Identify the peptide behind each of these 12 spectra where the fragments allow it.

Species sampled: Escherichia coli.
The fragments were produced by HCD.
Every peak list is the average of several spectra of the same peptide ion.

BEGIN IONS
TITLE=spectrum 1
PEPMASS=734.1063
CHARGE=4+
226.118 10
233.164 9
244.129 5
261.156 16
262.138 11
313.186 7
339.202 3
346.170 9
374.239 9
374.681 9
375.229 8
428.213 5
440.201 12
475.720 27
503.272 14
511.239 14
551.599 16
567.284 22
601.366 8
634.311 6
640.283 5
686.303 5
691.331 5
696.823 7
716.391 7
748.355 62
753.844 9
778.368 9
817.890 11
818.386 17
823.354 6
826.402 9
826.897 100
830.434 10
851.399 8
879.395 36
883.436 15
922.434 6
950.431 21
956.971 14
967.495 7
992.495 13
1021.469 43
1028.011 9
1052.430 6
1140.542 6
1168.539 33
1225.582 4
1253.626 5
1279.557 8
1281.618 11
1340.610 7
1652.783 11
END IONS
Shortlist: {"RGAFAMGGMAAFIPSKDEEHNN[+0.9840]QVLNK": "high, 90%", "RGAFAMGGMAAFIPSKDEEHN[+0.9840]NQVLNK": "very low, 5%"}
These differ only in where the modification sits.
PTMs: deamidation on N22
Backbone bonds with an ion: 18 of 26
Protein: Malate synthase A (aceB, P08997)
Position in protein: 322-348
Order taken from the database: R1-A5, S15-K16, Q23-V24, N26-K27
Identified fragments (best match): 244.129 -> y2-NH3, 261.156 -> y2, 313.186 -> PSK internal, 346.170 -> b7++, 374.239 -> y3, 374.681 -> b8++, 428.213 -> PSKD internal, 440.201 -> b9++, 475.720 -> b10++, 503.272 -> b5, 511.239 -> b11++, 551.599 -> y14+++, 601.366 -> y5, 634.311 -> b6, 686.303 -> PSKDEE internal, 691.331 -> b7, 716.391 -> y6, 748.355 -> b8, 778.368 -> y13++, 817.890 -> y14-H2O++, 818.386 -> y14-NH3++, 826.897 -> y14++, 830.434 -> y7, 851.399 -> a9, 879.395 -> b9, 883.436 -> y15++, 922.434 -> a10, 950.431 -> b10, 956.971 -> y16++, 967.495 -> y8, 992.495 -> y17++, 1021.469 -> b11, 1028.011 -> y18++, 1140.542 -> a12, 1168.539 -> b12, 1225.582 -> y10, 1253.626 -> a13, 1281.618 -> b13, 1340.610 -> y11, 1652.783 -> y14

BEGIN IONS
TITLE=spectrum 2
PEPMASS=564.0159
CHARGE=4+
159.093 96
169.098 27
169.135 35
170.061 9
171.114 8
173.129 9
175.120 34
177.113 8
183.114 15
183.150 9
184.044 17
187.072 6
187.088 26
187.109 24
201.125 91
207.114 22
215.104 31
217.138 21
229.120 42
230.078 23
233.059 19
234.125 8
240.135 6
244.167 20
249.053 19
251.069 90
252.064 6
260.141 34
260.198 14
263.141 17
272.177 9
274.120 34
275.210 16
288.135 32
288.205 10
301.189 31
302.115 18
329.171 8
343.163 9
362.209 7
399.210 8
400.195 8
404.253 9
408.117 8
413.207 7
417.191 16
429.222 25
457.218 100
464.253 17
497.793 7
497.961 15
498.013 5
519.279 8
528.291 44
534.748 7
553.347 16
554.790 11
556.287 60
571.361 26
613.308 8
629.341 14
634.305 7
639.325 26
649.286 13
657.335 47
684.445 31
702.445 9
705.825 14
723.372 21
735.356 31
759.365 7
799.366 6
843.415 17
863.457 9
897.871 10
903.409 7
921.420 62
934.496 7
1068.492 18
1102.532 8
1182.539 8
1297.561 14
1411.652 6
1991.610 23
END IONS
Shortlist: {"RENGVTWLDNFGETDDEKK": "very high, 99%"}
PTMs: none
Backbone bonds with an ion: 14 of 18
Protein: Protein TraE (traE, P08322)
Position in protein: 170-188
Order taken from the database: R1-N3, G12-E13
Identified fragments: 159.093 -> imm(W), 260.141 -> y4++, 275.210 -> y2, 329.171 -> b6++, 343.163 -> LDN internal, 400.195 -> b3, 404.253 -> y3, 413.207 -> b7-H2O++, 429.222 -> a4, 457.218 -> b4, 519.279 -> y4, 528.291 -> a5, 534.748 -> y9++, 556.287 -> b5, 629.341 -> a6, 634.305 -> y5, 639.325 -> b6-H2O, 649.286 -> y11++, 657.335 -> b6, 705.825 -> y12++, 735.356 -> y6, 843.415 -> b7, 903.409 -> y8-H2O, 921.420 -> y8, 1068.492 -> y9, 1182.539 -> y10, 1297.561 -> y11

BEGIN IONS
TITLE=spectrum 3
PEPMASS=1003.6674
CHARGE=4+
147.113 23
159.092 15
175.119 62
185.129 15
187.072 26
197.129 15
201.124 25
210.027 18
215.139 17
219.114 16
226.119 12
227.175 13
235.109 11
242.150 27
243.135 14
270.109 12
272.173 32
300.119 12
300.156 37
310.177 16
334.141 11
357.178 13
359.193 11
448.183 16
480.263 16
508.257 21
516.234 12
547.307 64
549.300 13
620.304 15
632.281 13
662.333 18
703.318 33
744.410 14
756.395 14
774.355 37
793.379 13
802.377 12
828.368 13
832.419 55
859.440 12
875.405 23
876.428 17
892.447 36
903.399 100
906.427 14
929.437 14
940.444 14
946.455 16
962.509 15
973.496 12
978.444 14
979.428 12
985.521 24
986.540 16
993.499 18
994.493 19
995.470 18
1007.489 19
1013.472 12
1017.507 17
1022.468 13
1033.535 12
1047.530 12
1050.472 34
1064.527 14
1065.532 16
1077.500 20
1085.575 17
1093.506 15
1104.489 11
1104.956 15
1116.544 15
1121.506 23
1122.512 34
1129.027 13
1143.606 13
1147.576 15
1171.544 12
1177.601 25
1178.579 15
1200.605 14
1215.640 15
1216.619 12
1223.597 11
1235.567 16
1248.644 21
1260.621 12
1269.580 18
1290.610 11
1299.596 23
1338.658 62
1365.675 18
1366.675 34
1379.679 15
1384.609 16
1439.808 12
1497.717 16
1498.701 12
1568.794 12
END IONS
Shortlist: {"RVDTC[+57.0215]AAEFATDTAYMYSTYEEEC[+57.0215]EAN[+0.9840]PSTDREK": "high, 90%"}
PTMs: carbamidomethylation on C5, carbamidomethylation on C24 and deamidation on N27
Backbone bonds with an ion: 9 of 33
Protein: Carbamoyl phosphate synthase large chain (carB, P00968)
Position in protein: 528-561
Order taken from the database: R1-C5, T11-M16, Y17-N27, P28-E33
Identified fragments: 147.113 -> y1, 632.281 -> b5, 703.318 -> b6, 774.355 -> b7, 828.368 -> b15-NH3++, 832.419 -> y7, 875.405 -> a8, 903.399 -> b8, 929.437 -> y8-H2O, 1022.468 -> a9, 1050.472 -> b9, 1093.506 -> a10, 1104.489 -> b10-NH3, 1104.956 -> y18++, 1121.506 -> b10

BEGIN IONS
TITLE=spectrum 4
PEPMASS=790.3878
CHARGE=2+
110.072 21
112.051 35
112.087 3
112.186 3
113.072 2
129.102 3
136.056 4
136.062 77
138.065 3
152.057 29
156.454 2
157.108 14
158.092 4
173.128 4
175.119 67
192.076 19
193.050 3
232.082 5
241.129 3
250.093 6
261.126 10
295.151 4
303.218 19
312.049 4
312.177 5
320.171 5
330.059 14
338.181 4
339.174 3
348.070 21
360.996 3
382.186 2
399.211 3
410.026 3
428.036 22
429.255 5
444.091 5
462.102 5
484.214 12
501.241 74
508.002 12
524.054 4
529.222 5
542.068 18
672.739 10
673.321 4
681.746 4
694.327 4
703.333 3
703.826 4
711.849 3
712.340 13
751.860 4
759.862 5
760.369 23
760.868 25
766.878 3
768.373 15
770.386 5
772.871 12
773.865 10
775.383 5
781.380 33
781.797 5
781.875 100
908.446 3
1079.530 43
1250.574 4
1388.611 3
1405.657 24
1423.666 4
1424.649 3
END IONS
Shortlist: {"RTQDATHGNSLSHR": "very high, 99%"}
PTMs: none
Backbone bonds with an ion: 7 of 13
Protein: Large ribosomal subunit protein uL3 (rplC, P60438)
Position in protein: 128-141
Order taken from the database: T2-D4, A5-T6, G8-L11
Identified fragments: 110.072 -> imm(H), 112.087 -> imm(R-NH3), 157.108 -> y1-H2O, 158.092 -> y1-NH3, 175.119 -> y1, 241.129 -> b2-NH3, 295.151 -> y2-NH3, 312.177 -> y2, 320.171 -> LSH-H2O internal, 338.181 -> LSH internal, 382.186 -> y3-NH3, 399.211 -> y3, 484.214 -> b4-NH3, 501.241 -> b4, 673.321 -> b6, 694.327 -> b13-H2O++, 703.333 -> b13++, 703.826 -> y13-NH3++, 712.340 -> y13++, 770.386 -> y7, 781.380 -> parent-H2O++, 781.875 -> parent-NH3++, 1079.530 -> y10, 1250.574 -> b12-H2O, 1388.611 -> b13-NH3, 1405.657 -> b13, 1423.666 -> y13, 1424.649 -> y13 13C

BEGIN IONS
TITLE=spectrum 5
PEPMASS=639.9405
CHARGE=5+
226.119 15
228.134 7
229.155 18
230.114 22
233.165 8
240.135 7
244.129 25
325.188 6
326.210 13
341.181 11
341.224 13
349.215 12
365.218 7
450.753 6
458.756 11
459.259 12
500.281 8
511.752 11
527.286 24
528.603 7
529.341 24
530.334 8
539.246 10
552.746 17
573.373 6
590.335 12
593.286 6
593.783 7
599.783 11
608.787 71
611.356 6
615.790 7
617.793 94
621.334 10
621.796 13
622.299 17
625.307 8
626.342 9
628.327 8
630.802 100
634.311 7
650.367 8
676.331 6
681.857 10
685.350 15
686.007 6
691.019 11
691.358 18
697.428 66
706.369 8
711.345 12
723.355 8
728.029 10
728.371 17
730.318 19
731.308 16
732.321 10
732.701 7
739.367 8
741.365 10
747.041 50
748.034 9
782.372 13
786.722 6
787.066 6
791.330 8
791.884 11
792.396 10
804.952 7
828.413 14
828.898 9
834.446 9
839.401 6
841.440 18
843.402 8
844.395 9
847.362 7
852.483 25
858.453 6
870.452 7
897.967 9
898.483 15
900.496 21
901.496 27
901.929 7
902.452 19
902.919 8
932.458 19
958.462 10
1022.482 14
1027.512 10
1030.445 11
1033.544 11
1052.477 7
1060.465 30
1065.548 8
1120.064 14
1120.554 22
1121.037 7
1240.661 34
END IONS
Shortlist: {"RYQLQMSDGRPLHVISGDQGFLPAPVSVK": "high, 90%"}
PTMs: none
Backbone bonds with an ion: 10 of 28
Order taken from the database: R1-D8, G9-L12, S16-D18, F21-L22, P23-A24, P25-K29
Identified fragments: 229.155 -> y2-NH3, 349.215 -> y7++, 365.218 -> PAPV internal, 511.752 -> b8++, 529.341 -> y5, 685.350 -> b18+++, 697.428 -> y7, 723.355 -> b12++, 728.029 -> b19+++, 728.371 -> b19+++ 13C, 747.041 -> b20+++, 791.884 -> b13++, 792.396 -> b13++ 13C, 841.440 -> b14++, 897.967 -> b15++, 898.483 -> b15++ 13C, 932.458 -> b16-H2O++, 1022.482 -> b8, 1027.512 -> b18++, 1120.064 -> b20++, 1120.554 -> b20++ 13C, 1121.037 -> b20++ 13C2, 1240.661 -> y12-NH3

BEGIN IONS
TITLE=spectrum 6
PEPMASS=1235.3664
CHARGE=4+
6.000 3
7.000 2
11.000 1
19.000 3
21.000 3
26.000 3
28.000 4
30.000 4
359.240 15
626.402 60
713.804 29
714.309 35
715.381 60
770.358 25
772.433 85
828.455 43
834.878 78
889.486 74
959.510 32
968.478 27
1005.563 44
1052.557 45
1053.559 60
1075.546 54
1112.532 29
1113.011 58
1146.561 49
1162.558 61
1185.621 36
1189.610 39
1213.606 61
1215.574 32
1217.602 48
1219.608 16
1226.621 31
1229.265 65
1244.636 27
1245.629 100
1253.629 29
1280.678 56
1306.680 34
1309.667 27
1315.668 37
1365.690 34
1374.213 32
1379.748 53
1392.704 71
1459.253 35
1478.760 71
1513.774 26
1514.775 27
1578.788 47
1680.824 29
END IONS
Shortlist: {"RSDSIGVLC[+57.0215]SAVFWSQNN[+0.9840]GLQLQNLTIENTLGDSVDAGNHPAVALR": "low, 40%", "RSDSIGVLC[+57.0215]SAVFWSQNNGLQLQN[+0.9840]LTIENTLGDSVDAGNHPAVALR": "very low, 35%", "RSDSIGVLC[+57.0215]SAVFWSQN[+0.9840]NGLQLQNLTIENTLGDSVDAGNHPAVALR": "very low, 5%", "RSDSIGVLC[+57.0215]SAVFWSQNNGLQLQNLTIEN[+0.9840]TLGDSVDAGNHPAVALR": "very low, 5%"}
These differ only in where the modification sits.
Protein: Putative acyl-CoA thioester hydrolase YbhC (ybhC, P46130)
Position in protein: 189-234
Identified fragments (best match): 359.240 -> y3, 626.402 -> y6, 715.381 -> b7, 828.455 -> b8, 959.510 -> y19-H2O++, 968.478 -> y19++, 1005.563 -> y10, 1075.546 -> b10, 1146.561 -> b11, 1217.602 -> b22++, 1244.636 -> y24-NH3++, 1245.629 -> b12, 1306.680 -> y13, 1309.667 -> y25++, 1392.704 -> b13, 1478.760 -> y15, 1578.788 -> b14, 1680.824 -> y32++

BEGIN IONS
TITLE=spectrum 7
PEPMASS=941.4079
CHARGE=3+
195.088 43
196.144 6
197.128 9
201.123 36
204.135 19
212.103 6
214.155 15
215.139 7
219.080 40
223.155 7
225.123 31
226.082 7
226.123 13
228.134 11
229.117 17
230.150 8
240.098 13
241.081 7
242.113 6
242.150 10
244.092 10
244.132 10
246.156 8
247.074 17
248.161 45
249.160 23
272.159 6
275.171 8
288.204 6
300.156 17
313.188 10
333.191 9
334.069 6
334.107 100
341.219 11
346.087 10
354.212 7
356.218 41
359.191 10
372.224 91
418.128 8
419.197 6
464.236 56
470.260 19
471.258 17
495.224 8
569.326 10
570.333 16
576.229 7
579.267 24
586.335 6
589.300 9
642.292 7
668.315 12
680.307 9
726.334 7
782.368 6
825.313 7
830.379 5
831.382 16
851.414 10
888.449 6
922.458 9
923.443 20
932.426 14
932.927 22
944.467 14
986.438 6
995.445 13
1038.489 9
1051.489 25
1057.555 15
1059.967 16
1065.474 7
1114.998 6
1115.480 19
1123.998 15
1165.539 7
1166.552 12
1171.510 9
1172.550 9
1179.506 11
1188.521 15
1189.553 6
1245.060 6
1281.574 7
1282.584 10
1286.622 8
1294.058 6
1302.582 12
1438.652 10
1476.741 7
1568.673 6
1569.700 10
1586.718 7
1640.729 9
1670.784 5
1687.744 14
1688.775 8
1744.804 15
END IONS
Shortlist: {"SMDLEQEC[+57.0215]EHLREELNETN[+0.9840]SETK": "very high, 98%"}
PTMs: carbamidomethylation on C8 and deamidation on N19
Backbone bonds with an ion: 10 of 22
Order taken from the database: S1-M2, C8-E17, S20-E21, T22-K23
Identified fragments: 219.080 -> b2, 230.150 -> y2-H2O, 248.161 -> y2, 334.107 -> b3, 359.191 -> y3-H2O, 464.236 -> y4, 576.229 -> b5, 579.267 -> y5, 680.307 -> y6, 830.379 -> y20+++, 986.438 -> y16-H2O++, 995.445 -> y16++, 1059.967 -> y17++, 1114.998 -> y18-H2O++, 1115.480 -> y18-NH3++, 1123.998 -> y18++, 1179.506 -> y19-H2O++, 1188.521 -> y19++, 1245.060 -> y20++, 1294.058 -> y21-NH3++, 1302.582 -> y21++

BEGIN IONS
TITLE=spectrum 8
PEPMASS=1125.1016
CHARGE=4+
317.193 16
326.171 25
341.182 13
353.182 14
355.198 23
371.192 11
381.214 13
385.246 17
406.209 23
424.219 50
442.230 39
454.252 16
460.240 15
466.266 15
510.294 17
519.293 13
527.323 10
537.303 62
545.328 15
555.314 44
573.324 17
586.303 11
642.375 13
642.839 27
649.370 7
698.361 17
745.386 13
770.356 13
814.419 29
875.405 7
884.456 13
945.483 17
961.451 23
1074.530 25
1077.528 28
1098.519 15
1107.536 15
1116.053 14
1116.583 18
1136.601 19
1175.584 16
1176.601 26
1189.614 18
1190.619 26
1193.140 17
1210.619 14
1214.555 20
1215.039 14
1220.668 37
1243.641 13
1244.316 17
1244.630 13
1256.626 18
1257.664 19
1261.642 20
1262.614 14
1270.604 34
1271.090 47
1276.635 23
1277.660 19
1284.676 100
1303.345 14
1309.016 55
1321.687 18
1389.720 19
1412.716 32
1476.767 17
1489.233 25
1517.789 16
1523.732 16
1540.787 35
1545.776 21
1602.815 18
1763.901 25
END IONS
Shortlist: {"SLASTLPVTTPILLIHNGMGTIEELQNIQQPLLM[+15.9949]GTTTHAAR": "high, 90%"}
PTMs: oxidation on M34
Backbone bonds with an ion: 16 of 41
Protein: 2-dehydropantoate 2-reductase (panE, P0A9J4)
Position in protein: 82-123
Order taken from the database: S1-T5, P7-V8, P11-L14, H16-T21, I22-Q26, N27-I28, P31-L32, G35-T38, A40-R42
Identified fragments: 317.193 -> y3, 341.182 -> b4-H2O, 353.182 -> ELQ-H2O internal, 371.192 -> ELQ internal, 442.230 -> b5-H2O, 454.252 -> y4, 460.240 -> b5, 545.328 -> a6, 573.324 -> b6, 642.839 -> y12++, 698.361 -> y13-NH3++, 814.419 -> y8, 884.456 -> y16++, 961.451 -> y9, 1074.530 -> y10, 1190.619 -> y21++, 1220.668 -> y12-CH4SO, 1243.641 -> y34+++, 1284.676 -> y12, 1309.016 -> y36+++, 1412.716 -> y13, 1489.233 -> y27++, 1540.787 -> y14, 1545.776 -> y28++, 1763.901 -> y32++

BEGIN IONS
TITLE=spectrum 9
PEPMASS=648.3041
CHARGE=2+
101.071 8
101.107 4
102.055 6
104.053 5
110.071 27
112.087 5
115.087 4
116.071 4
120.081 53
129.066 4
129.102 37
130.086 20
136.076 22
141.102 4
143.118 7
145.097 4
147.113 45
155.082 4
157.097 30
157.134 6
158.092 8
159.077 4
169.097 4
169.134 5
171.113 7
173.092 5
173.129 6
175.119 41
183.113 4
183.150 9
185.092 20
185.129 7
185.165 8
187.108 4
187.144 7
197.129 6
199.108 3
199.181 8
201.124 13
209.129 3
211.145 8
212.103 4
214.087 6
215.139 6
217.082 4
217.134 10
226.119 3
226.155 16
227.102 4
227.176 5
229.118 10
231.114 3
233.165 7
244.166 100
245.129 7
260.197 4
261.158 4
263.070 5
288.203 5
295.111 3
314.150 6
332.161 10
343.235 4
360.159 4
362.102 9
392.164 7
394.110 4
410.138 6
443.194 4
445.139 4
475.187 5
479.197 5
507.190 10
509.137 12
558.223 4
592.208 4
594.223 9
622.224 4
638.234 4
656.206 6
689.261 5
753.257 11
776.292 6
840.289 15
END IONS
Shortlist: {"SPFM[+15.9949]DMDLVPK": "high, 90%", "SPFMDM[+15.9949]DLVPK": "very low, 5%"}
These differ only in where the modification sits.
PTMs: oxidation on M4
Backbone bonds with an ion: 8 of 10
Protein: Cation efflux system protein CusB (cusB, P77239)
Position in protein: 61-71
Order taken from the database: S1-P2, M6-D7
Identified fragments (best match): 101.107 -> imm(K), 104.053 -> imm(M), 120.081 -> imm(F), 129.102 -> y1-H2O, 130.086 -> y1-NH3, 147.113 -> y1, 157.097 -> a2, 185.092 -> b2, 226.155 -> y2-H2O, 244.166 -> y2, 314.150 -> b3-H2O, 332.161 -> b3, 343.235 -> y3, 360.159 -> MDL internal, 362.102 -> DMD internal, 392.164 -> PFM[+15.9949] internal, 394.110 -> M[+15.9949]DM internal, 410.138 -> FM[+15.9949]D internal, 475.187 -> DMDL internal, 479.197 -> b4, 507.190 -> PFM[+15.9949]D internal, 509.137 -> M[+15.9949]DMD internal, 594.223 -> b5, 638.234 -> PFM[+15.9949]DM internal, 753.257 -> PFM[+15.9949]DMD internal, 776.292 -> b7-CH4SO, 840.289 -> b7

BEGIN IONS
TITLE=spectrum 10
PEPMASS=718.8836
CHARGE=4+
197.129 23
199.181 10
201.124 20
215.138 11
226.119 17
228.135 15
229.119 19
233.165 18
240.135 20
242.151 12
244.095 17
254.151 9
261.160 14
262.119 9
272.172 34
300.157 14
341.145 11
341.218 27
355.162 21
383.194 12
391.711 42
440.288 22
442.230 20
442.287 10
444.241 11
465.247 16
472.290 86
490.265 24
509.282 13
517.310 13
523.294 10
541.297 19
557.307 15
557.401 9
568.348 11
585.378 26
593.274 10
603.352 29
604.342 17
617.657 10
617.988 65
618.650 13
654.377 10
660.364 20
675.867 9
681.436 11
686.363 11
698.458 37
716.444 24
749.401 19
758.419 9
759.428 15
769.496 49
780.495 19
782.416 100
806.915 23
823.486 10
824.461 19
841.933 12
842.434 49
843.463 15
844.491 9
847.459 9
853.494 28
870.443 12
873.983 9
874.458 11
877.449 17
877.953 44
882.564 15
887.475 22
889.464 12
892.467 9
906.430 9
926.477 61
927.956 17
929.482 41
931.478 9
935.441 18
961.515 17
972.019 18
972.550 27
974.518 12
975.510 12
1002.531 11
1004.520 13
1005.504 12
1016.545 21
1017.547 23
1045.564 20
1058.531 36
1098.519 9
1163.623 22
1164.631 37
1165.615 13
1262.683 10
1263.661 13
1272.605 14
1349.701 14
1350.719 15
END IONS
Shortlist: {"SGSPLVIGLGM[+15.9949]GEN[+0.9840]FIASDQLALLPVTR": "high, 90%"}
PTMs: oxidation on M11 and deamidation on N14
Backbone bonds with an ion: 8 of 27
Protein: Glutamine--fructose-6-phosphate aminotransferase [isomerizing] (glmS, P17169)
Position in protein: 175-202
Order taken from the database: S1-L5, G8-Q20, P25-R28
Identified fragments: 228.135 -> y4-NH3++, 341.218 -> y6-NH3++, 442.230 -> b5, 472.290 -> y4, 523.294 -> b6-H2O, 541.297 -> b6, 568.348 -> y5-NH3, 585.378 -> y5, 654.377 -> b7, 681.436 -> y6-NH3, 698.458 -> y6, 769.496 -> y7, 882.564 -> y8, 1263.661 -> y24-H2O++

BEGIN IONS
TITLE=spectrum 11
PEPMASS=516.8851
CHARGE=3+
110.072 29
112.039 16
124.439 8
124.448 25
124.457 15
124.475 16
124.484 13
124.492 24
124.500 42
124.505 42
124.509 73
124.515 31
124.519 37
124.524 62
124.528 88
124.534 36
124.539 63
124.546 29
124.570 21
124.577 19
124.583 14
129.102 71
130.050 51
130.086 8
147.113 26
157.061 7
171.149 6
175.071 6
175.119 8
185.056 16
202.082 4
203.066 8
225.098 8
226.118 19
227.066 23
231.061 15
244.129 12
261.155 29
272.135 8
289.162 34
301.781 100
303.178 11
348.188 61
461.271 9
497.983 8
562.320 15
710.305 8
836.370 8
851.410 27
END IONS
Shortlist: {"[+42.0106]-SDDNSHSSDTISNK": "very high, 99%"}
PTMs: acetylation on the N-terminus
Backbone bonds with an ion: 7 of 13
Protein: Magnesium and cobalt efflux protein CorC (corC, P0AE78)
Position in protein: 2-15
Order taken from the database: D2-H6, S7-D9
Identified fragments: 110.072 -> imm(H), 129.102 -> y1-H2O, 130.050 -> b1, 130.086 -> y1-NH3, 147.113 -> y1, 227.066 -> b2-H2O, 244.129 -> y2-NH3, 261.155 -> y2, 348.188 -> y3, 461.271 -> y4, 562.320 -> y5, 710.305 -> y13++, 851.410 -> y8

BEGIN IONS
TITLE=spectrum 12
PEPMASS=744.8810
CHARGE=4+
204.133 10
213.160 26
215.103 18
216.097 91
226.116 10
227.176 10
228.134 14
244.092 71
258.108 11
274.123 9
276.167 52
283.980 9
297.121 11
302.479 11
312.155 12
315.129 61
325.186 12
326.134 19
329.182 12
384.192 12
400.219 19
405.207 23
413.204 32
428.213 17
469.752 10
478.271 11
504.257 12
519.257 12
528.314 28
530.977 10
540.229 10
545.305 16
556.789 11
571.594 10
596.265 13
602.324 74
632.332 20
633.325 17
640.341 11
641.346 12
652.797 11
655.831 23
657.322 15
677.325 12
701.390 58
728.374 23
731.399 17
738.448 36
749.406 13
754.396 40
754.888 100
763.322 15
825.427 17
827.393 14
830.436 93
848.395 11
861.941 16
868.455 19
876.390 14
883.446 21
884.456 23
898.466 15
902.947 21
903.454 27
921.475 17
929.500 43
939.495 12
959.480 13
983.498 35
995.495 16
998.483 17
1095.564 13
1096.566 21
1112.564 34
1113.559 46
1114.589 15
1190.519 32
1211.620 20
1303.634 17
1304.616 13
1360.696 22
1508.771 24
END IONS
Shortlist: {"SQLGDRLNVEVDAAPTVDLN[+0.9840]HVLNETR": "very high, 99%"}
PTMs: deamidation on N20
Backbone bonds with an ion: 17 of 26
Order taken from the database: S1-Q2, G4-R6, L7-N8, D12-A14, P15-T16, L19-N20, T26-R27
Identified fragments: 216.097 -> b2, 258.108 -> DAA internal, 276.167 -> y2, 312.155 -> b3-NH3, 329.182 -> b3, 405.207 -> y3, 413.204 -> PTVD internal, 519.257 -> y4, 556.789 -> b10++, 632.332 -> y5, 633.325 -> y5 13C, 655.831 -> y11++, 657.322 -> b6, 731.399 -> y6, 754.888 -> y13++, 825.427 -> b16-NH3++, 868.455 -> y7, 883.446 -> b17++, 884.456 -> b8, 983.498 -> b9, 1095.564 -> b10-NH3, 1096.566 -> y9, 1112.564 -> b10, 1113.559 -> b10 13C, 1211.620 -> b11, 1508.771 -> y13